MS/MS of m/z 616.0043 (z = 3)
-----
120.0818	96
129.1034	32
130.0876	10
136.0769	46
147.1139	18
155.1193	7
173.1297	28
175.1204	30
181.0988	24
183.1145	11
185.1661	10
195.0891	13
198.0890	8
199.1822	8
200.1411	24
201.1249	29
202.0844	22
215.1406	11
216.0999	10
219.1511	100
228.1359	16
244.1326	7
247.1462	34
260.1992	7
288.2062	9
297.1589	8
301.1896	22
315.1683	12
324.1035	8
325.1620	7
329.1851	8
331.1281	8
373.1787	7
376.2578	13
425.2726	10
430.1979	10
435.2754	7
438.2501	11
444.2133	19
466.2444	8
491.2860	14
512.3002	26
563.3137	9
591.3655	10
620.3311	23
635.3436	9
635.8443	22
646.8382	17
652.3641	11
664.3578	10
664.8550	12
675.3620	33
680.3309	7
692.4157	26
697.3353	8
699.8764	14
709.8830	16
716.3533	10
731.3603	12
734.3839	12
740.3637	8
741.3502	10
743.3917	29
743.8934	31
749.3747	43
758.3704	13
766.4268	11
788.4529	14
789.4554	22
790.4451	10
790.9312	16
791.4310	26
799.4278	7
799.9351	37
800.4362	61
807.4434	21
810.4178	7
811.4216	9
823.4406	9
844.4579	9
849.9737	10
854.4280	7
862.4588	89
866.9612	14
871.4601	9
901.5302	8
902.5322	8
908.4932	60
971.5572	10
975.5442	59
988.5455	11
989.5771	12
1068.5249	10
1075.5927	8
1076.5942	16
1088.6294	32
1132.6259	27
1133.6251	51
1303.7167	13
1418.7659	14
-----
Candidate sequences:
1) LSNLDSQLILEEDKTK (very high)
PTMs: none
Molecular formula: C79H136N20O30
Monoisotopic mass: 1844.9731 Da
Precursor error: +9.7 ppm
Explained intensity: 31%
Backbone bonds with an ion: 13 of 15
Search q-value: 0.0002
Neutral mass: 1844.991 Da
Order not shown by the fragments: S6-Q7, K14-T15
Matched peaks:
  147.1139 y1
  376.2578 y3
  491.2860 y4
  620.3311 y5
  749.3747 y6
  862.4588 y7
  975.5442 y8
  1088.6294 y9
  1303.7167 y11
  652.3641 y11++
  709.8830 y12++
  766.4268 y13++
  823.4406 y14++
  866.9612 y15++
  201.1249 b2
  315.1683 b3
  758.3704 b7
  871.4601 b8
  129.1034 y1-H2O
  130.0876 y1-NH3
  731.3603 y6-H2O
  183.1145 b2-H2O
  297.1589 b3-H2O
  740.3637 b7-H2O
  741.3502 b7-NH3
  854.4280 b8-NH3
  173.1297 a2
  329.1851 SQL internal
  331.1281 DSQ internal
  430.1979 SNLD internal
  444.2133 LDSQ internal
Apparently also in the isolation window: FVLSAGHGSSLLYSHLR/3 at m/z 615.34, with y1 175.1204, b2 247.1462, y2 288.2062, y4 512.3002, y5 675.3620, y6 788.4529, y7 901.5302, y9 1075.5927, y10 1132.6259

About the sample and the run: The protease used was trypsin. Tandem mass spectra were obtained on Orbitrap Fusion Lumos by means of HCD fragmentation.